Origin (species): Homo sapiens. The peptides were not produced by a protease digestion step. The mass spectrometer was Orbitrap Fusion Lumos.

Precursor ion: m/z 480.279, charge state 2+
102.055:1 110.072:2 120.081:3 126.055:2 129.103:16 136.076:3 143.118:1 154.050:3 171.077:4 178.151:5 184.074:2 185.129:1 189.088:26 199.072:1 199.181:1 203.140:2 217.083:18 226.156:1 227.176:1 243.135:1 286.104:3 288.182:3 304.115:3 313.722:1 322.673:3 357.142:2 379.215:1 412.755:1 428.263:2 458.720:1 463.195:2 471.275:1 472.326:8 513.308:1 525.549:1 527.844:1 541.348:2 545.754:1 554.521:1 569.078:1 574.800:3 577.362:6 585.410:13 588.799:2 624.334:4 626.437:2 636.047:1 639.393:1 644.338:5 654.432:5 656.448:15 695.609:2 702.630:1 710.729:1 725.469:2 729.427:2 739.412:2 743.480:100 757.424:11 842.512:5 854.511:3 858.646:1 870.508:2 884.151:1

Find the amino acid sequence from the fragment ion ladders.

Precursor at m/z 480.279 and 2+, hence neutral mass 958.543 Da.

y series, read from the C-terminus, beginning at water plus a proton (19.018):
y2 203.140: +184.122 = possibly A + L/I (order not shown)
y4 472.326: +269.186 = possibly L/I + R (order not shown)
y5 585.410: +113.084 = L/I
y6 656.448: +71.038 = A
y7 743.480: +87.032 = S
MH+ exceeds the last y ion by 216.07, corresponding to possibly D + T, or E + S (order not shown)

b ions read from the N-terminal end; the starting point is a proton (1.007):
b2 217.083: +216.076 = possibly C + L/I, or D + T, or E + S (order not shown)
b3 304.115: +87.032 = S
b? 644.338: +340.223 = an unread stretch
b? 757.424: +113.086 = L/I
b? 870.508: +113.084 = L/I
Gap between the last b ion and the whole peptide (MH+, less water): 71.03 = A

Given the precursor mass, the b ion at 644.338 and the y ion at 472.326 break bonds that are 156.11 apart: R

These steps get as far as <216.076>SALRLLA, leaving the gaps open. L is written for L/I.

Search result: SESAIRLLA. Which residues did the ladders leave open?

216.076 = SE (calculated 216.075)
Whole peptide: calculated 958.545 Da, measured 958.543.

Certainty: confident
Annotated peaks: imm(E) (102.055) | y2-H2O (185.129) | a2 (189.088) | b2-H2O (199.072) | int. LL-CO (199.181) | y2 (203.140) | b2 (217.083) | int. LL (227.176) | b3-H2O (286.104) | b3 (304.115) | b6++ (322.673) | b4-H2O (357.142) | b7++ (379.215) | int. SAIR (428.263) | precursor-H2O++ (471.275) | y4 (472.326) | y5 (585.410) | b6 (644.338) | y6 (656.448) | y7-H2O (725.469) | a7 (729.427) | b7-H2O (739.412) | y7 (743.480) | b7 (757.424) | a8 (842.512) | y8-H2O (854.511) | b8 (870.508)